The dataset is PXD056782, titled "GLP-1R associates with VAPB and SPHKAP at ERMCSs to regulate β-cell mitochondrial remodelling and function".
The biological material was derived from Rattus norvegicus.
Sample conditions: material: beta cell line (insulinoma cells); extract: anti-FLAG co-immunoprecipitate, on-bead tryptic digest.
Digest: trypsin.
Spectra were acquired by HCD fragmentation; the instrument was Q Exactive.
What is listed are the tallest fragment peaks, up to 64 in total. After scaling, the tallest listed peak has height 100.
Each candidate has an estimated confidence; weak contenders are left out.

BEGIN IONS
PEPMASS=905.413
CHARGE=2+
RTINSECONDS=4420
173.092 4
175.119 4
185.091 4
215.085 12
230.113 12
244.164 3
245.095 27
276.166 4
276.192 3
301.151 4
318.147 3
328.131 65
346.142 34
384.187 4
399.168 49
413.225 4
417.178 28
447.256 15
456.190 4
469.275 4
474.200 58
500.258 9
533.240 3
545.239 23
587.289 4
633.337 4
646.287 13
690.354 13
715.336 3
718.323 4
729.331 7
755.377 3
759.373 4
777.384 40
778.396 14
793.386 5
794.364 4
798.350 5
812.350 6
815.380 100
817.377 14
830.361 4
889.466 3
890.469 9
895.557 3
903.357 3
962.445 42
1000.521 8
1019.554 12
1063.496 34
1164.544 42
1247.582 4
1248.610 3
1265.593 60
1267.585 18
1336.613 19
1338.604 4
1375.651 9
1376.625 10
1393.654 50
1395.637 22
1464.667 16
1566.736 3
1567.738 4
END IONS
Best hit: (ac)-AMTAGATTTFPMSSHTR (confidence 99%)
Mods: acetylation on the N-terminus
Elemental formula: C75H120N22O26S2
Bond coverage: 15 of 16
Protein: non-specific serine/threonine protein kinase (Stk38l, A0ABK0LVI7)
Fragment matches:
175.119 y(1)
276.166 y(2)
413.225 y(3)
500.258 y(4)
587.289 y(5)
718.323 y(6)
815.380 y(7)
962.445 y(8)
1063.496 y(9)
1164.544 y(10)
1265.593 y(11)
1336.613 y(12)
1393.654 y(13)
1464.667 y(14)
245.095 b(2)
346.142 b(3)
417.178 b(4)
474.200 b(5)
545.239 b(6)
646.287 b(7)
798.350 y(7)-NH3
1247.582 y(11)-H2O
1375.651 y(13)-H2O
1376.625 y(13)-NH3
328.131 b(3)-H2O
399.168 b(4)-H2O
456.190 b(5)-H2O
729.331 b(8)-H2O
830.361 b(9)-H2O
318.147 a(3)
173.092 int. TA
230.113 int. TAG
301.151 int. TAGA